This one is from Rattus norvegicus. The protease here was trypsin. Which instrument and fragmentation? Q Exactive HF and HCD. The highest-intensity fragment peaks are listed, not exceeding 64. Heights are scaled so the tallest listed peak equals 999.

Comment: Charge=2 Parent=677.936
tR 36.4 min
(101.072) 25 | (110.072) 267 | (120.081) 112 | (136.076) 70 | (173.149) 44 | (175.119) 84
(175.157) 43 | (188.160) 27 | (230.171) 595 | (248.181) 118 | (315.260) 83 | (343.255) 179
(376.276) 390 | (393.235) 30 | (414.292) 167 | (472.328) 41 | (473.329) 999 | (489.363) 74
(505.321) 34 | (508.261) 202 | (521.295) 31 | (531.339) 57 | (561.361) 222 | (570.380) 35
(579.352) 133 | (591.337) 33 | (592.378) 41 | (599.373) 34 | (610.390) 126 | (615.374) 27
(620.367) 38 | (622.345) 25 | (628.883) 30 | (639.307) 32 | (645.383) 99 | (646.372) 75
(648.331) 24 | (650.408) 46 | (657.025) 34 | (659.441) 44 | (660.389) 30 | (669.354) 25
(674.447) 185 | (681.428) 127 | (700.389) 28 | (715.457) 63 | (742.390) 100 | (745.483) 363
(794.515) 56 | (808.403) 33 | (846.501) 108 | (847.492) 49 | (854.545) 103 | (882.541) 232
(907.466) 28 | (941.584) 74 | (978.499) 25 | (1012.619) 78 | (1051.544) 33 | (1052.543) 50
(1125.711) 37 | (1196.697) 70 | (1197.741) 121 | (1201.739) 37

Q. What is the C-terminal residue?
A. It is lysine (K).

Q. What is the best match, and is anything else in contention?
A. [TMT6plex]-LAFIAHPK[TMT6plex]
Probability correct: 0.99
Lower-ranked matches: none in contention

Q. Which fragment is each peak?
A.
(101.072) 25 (?) | (110.072) 267 (H immonium) | (120.081) 112 (F immonium) | (136.076) 70 (?) | (173.149) 44 (?) | (175.119) 84 (?)
(175.157) 43 (?) | (188.160) 27 (?) | (230.171) 595 (cleaved tag) | (248.181) 118 (?) | (315.260) 83 (a1) | (343.255) 179 (b1)
(376.276) 390 (y1) | (393.235) 30 (?) | (414.292) 167 (b2) | (472.328) 41 (?) | (473.329) 999 (y2) | (489.363) 74 (?)
(505.321) 34 (?) | (508.261) 202 (?) | (521.295) 31 (?) | (531.339) 57 (?) | (561.361) 222 (b3) | (570.380) 35 (?)
(579.352) 133 (?) | (591.337) 33 (?) | (592.378) 41 (y3-H2O) | (599.373) 34 (?) | (610.390) 126 (y3) | (615.374) 27 (?)
(620.367) 38 (?) | (622.345) 25 (?) | (628.883) 30 (?) | (639.307) 32 (?) | (645.383) 99 (?) | (646.372) 75 (?)
(648.331) 24 (?) | (650.408) 46 (?) | (657.025) 34 (?) | (659.441) 44 (?) | (660.389) 30 (?) | (669.354) 25 (?)
(674.447) 185 (b4) | (681.428) 127 (y4) | (700.389) 28 (?) | (715.457) 63 (?) | (742.390) 100 (?) | (745.483) 363 (b5)
(794.515) 56 (y5) | (808.403) 33 (?) | (846.501) 108 (?) | (847.492) 49 (?) | (854.545) 103 (a6) | (882.541) 232 (b6)
(907.466) 28 (?) | (941.584) 74 (y6) | (978.499) 25 (?) | (1012.619) 78 (y7) | (1051.544) 33 (?) | (1052.543) 50 (?)
(1125.711) 37 (?) | (1196.697) 70 (?) | (1197.741) 121 (?) | (1201.739) 37 (?)